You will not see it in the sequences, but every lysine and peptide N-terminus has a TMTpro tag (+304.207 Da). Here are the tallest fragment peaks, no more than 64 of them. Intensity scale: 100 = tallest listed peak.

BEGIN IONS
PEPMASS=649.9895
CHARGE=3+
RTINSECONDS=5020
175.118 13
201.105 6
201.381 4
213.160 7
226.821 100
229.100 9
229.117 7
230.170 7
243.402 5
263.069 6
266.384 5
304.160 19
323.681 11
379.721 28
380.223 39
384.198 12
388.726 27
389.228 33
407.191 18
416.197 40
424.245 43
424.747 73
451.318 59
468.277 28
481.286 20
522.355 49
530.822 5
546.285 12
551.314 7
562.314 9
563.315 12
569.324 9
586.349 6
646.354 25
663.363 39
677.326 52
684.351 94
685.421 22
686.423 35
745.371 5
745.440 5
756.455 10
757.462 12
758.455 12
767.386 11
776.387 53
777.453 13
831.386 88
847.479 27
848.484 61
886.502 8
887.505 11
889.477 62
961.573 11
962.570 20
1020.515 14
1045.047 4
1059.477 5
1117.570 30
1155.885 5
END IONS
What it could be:
1. YTDM(+15.99)PMLVMLEER 0.99
Molecular formula: C78[13C]7H139N17[15N]2O26S3 | Cleavages seen: 11 of 12 | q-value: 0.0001 | Neutral mass: 1946.947 Da
Peak assignments: y1 175.12; y2 304.16; y4 546.29; y5 677.33; y6 776.39; y7 889.48; y8 1020.52; y9 1117.57; b1 468.28; b2 569.32; b3 684.35; b4 831.39; b6 1059.48; b2-18 551.31; b4-64 767.39
Probable second peptide in the scan: DAATIALVEAYAK (3+), giving y1 451.32; y2 522.36; b3 562.31; b4 663.36; y3 685.42; y4 756.46; b6 847.48

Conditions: The peptides result from digestion with trypsin. Tandem mass spectra were obtained on Orbitrap Fusion Lumos.